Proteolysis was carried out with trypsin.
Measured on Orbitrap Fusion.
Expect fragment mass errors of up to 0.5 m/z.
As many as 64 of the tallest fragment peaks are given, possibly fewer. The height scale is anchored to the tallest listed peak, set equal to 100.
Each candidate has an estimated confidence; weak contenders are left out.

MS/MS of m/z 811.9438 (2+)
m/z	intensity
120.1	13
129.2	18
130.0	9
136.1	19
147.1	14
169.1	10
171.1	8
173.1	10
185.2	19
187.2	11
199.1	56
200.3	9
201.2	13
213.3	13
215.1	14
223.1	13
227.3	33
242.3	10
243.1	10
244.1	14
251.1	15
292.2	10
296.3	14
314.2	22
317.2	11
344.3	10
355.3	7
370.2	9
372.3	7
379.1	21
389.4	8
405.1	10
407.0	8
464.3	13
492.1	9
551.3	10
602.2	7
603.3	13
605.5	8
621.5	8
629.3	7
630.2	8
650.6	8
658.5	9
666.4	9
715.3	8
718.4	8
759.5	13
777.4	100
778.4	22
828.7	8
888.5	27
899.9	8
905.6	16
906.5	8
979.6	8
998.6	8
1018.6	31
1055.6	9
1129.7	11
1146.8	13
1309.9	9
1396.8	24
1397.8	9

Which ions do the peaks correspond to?
* 147.1 = y1
* 317.2 = y3
* 464.3 = y4
* 551.3 = y5
* 777.4 = y7
* 389.4 = y7(2+)
* 905.6 = y8
* 1018.6 = y9
* 1146.8 = y10
* 1396.8 = y12
* 227.3 = b2
* 314.2 = b3
* 605.5 = b5
* 718.4 = b6
* 129.2 = y1-18
* 242.3 = y2-18
* 888.5 = y8-17
* 296.3 = b3-18
* 1055.6 = b9-17
* 199.1 = a2
* 120.1 = F immonium
* 136.1 = Y immonium
* 778.4 = y7 isotope
* 906.5 = y8 isotope
* 1397.8 = y12 isotope

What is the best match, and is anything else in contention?
IISYQLQPESFGLK (very strong, 99%)

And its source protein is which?
Anthranilate phosphoribosyltransferase (trpD, P57367), residues 241 to 254.

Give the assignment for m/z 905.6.
The signal at m/z 905.6 is annotated y8: the last 8 residues (QPESFGLK), charge 1+.